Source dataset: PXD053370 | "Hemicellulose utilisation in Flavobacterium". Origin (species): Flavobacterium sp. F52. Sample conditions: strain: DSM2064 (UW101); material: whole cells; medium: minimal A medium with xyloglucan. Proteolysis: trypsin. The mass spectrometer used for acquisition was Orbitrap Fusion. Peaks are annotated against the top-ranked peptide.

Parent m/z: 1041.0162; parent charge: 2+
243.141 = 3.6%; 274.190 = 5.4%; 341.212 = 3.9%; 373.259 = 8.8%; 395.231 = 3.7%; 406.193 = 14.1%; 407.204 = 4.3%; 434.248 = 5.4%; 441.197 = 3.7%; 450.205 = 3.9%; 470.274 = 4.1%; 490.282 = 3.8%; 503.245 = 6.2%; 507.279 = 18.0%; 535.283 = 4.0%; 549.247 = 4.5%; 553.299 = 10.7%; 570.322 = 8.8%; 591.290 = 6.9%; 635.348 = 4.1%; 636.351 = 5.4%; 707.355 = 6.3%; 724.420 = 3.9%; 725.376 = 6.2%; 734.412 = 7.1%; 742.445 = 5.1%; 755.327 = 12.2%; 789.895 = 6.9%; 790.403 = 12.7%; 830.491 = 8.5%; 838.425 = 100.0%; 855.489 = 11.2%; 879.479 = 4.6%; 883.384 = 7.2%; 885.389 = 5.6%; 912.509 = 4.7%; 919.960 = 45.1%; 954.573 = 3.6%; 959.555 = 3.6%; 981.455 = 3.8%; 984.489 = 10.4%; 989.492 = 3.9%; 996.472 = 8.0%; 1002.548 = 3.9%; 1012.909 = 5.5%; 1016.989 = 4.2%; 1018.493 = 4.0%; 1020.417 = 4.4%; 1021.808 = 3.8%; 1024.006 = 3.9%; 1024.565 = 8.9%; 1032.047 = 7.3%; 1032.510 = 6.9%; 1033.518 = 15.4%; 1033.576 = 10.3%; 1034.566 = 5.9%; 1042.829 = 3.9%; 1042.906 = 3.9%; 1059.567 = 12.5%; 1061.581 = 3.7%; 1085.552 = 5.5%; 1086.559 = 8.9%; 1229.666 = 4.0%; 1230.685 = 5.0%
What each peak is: 274.190 -> y2 +VR | 373.259 -> y3 +V | 635.348 -> y5 +FD | 734.412 -> y6 +V | 1085.552 -> y9 +TSY | 789.895 -> y13 2+ | 838.425 -> y14 2+ +P | 919.960 -> y15 2+ +Y | 984.489 -> y16 2+ +E | 406.193 -> b3 +LEY | 503.245 -> b4 +P | 755.327 -> b6 +HD | 883.384 -> b7 +Q | 996.472 -> b8 +I | 470.274 -> y4-H2O | 879.479 -> y7-H2O | 1032.510 -> precursor-NH3 2+ | 790.403 -> y13 2+ 13C
Suggested sequence: LEYPHDQITSYVFDVVR
Conf.: 99%
Modified residues: none; Chemical formula: C96H141N23O29; Monoisotopic mass: 2080.0266 Da; Share of listed intensity explained: 49%; Bonds covered: 11 of 16; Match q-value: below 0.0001; Observed mass: 2080.018 Da